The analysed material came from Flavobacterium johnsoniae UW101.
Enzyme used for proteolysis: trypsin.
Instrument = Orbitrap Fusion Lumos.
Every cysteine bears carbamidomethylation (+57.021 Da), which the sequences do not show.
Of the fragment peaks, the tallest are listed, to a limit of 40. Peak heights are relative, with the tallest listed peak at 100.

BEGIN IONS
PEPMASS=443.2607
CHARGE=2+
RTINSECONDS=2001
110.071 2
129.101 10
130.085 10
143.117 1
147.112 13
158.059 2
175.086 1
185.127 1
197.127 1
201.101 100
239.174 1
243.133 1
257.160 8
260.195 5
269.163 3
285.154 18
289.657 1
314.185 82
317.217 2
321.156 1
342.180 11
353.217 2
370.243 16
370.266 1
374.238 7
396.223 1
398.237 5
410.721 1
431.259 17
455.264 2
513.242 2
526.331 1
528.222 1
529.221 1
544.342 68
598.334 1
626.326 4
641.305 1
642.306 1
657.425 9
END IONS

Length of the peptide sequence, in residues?
The peptide has 8 residues.

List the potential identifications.
1. (+42.01)-WILGGGIK (confidence 90%)

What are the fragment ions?
147.112 y1 | 260.195 y2 | 317.217 y3 | 374.238 y4 | 431.259 y5 | 544.342 y6 | 657.425 y7 | 342.180 b2 | 455.264 b3 | 626.326 b6 | 129.101 y1-H2O | 130.085 y1-NH3 | 201.101 a1 | 314.185 a2 | 598.334 a6 | 285.154 int. LGGG

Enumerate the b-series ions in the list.
b2, b3 and b6.

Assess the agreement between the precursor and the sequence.
Error in ppm: -5.8 (calculated m/z 443.2633).

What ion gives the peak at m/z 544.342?
That's y6 at m/z 544.342, in other words the last 6 residues (LGGGIK), charge 1+.